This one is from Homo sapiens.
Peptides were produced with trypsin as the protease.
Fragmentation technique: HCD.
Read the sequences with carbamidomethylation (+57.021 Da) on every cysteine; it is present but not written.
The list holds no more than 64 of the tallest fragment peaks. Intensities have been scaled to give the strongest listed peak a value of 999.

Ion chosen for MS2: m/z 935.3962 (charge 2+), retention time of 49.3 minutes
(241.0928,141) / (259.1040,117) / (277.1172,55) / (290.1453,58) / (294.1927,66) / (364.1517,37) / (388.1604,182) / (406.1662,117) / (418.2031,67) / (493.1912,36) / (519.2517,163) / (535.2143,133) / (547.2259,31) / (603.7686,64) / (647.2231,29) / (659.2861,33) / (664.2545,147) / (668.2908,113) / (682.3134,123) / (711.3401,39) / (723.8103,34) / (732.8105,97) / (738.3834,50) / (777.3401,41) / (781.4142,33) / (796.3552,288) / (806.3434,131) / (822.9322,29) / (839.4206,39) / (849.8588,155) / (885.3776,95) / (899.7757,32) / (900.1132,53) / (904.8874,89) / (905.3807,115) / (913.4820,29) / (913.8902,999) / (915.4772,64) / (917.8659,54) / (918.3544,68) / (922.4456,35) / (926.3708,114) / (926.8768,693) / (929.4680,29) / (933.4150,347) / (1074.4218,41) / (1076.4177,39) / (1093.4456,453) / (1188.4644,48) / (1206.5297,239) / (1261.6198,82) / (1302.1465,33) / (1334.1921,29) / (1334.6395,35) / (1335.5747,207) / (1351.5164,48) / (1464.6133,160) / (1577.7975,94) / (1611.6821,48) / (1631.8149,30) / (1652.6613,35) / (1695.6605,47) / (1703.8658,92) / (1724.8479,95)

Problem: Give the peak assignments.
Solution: [(290.1453, "y2"), (418.2031, "y3"), (519.2517, "y4"), (682.3134, "y5"), (796.3552, "y6"), (933.4150, "y7"), (1093.4456, "y8"), (547.2259, "y8++"), (1206.5297, "y9"), (603.7686, "y9++"), (1335.5747, "y10"), (668.2908, "y10++"), (1464.6133, "y11"), (732.8105, "y11++"), (1611.6821, "y12"), (806.3434, "y12++"), (849.8588, "y13++"), (885.3776, "y14++"), (259.1040, "b3"), (535.2143, "b5"), (664.2545, "b6"), (777.3401, "b7"), (1074.4218, "b9"), (1188.4644, "b10"), (1695.6605, "b14"), (1076.4177, "y8-NH3"), (659.2861, "y10-H2O++"), (723.8103, "y11-H2O++"), (241.0928, "b3-H2O"), (388.1604, "b4-H2O"), (926.8768, "p-NH3++"), (277.1172, "FE internal"), (364.1517, "SFE internal"), (493.1912, "SFEE internal")]

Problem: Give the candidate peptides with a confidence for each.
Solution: [Carbamyl]-GASFEELCHNYTQDR
Chance of being right: 99%

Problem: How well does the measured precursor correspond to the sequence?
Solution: Theoretical m/z 935.3947; mass error +1.6 ppm.

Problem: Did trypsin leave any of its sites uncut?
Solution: Zero missed sites.

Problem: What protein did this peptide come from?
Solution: Unconventional myosin-XVIIIa (MYO18A, Q92614), residues 804 to 818.